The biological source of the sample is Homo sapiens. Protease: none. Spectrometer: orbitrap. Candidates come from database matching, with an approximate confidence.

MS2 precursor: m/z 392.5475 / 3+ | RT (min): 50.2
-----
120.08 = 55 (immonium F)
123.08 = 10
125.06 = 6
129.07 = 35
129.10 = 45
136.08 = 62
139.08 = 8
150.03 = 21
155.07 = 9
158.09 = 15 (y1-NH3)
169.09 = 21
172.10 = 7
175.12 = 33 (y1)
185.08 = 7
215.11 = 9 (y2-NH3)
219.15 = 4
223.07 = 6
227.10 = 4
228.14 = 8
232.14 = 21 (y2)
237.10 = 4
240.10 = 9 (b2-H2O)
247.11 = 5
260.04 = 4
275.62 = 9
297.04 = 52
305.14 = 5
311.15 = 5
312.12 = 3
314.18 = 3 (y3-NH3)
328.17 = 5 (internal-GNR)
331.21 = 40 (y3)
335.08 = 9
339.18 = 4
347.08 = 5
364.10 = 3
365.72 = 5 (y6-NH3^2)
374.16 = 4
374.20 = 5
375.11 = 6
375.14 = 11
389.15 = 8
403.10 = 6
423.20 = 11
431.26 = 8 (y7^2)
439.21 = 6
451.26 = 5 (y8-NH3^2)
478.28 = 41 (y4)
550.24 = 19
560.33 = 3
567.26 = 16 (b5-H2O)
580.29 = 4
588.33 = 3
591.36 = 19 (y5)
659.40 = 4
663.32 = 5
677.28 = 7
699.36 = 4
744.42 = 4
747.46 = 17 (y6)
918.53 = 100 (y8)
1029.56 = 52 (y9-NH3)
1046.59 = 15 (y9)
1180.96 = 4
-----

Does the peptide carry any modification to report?
None.

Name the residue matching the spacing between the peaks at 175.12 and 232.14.
Here the gap is 57.02, a match for glycine (G) with its residue mass of 57.02.

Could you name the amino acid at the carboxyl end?
R (arginine).

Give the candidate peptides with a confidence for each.
  EQGNRLFVGR, 0.99

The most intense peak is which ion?
The peak at m/z 918.53 comes from y8, that is, the last 8 residues (GNRLFVGR), charge 1+.

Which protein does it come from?
E3 ubiquitin-protein ligase CHIP (STUB1, Q9UNE7), residues 31 to 40.

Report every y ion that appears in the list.
y1, y2, y3, y4, y5, y6, y7, y8 and y9.